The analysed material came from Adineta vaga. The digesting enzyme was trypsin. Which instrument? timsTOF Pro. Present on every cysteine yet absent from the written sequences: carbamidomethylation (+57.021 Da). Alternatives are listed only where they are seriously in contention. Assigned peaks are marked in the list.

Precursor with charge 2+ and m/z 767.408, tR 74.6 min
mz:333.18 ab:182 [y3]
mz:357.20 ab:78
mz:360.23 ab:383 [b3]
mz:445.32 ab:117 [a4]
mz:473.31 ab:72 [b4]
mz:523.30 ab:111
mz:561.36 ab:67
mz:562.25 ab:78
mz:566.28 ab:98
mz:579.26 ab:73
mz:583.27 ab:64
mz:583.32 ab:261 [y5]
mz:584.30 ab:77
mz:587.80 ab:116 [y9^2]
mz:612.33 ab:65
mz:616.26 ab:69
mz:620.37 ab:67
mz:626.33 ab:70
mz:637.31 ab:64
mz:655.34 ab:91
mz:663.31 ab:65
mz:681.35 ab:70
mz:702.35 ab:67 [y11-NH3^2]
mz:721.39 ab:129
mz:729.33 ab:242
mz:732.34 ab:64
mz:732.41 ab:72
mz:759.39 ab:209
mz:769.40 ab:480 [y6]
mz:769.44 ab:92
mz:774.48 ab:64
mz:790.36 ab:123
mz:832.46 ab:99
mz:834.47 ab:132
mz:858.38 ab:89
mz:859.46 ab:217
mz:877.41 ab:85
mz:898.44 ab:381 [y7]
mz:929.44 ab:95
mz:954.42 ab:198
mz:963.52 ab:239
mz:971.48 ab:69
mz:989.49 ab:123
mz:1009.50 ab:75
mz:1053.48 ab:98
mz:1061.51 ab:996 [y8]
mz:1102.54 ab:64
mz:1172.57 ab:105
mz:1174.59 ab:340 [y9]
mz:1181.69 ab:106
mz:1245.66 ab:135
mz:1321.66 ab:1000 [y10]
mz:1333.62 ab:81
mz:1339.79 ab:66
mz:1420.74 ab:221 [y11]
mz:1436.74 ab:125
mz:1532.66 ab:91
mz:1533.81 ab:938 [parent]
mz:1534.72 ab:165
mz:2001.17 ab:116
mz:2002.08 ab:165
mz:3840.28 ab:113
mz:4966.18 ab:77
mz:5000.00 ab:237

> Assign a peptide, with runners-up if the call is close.
1. LVFLYEWHIEGK | firm

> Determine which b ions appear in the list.
b3 and b4.

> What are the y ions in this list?
y3, y5, y6, y7, y8, y9, y10 and y11.

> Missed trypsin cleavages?
Zero.

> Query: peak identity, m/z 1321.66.
m/z 1321.66 corresponds to y10, i.e. the last 10 residues (FLYEWHIEGK), charge 1+.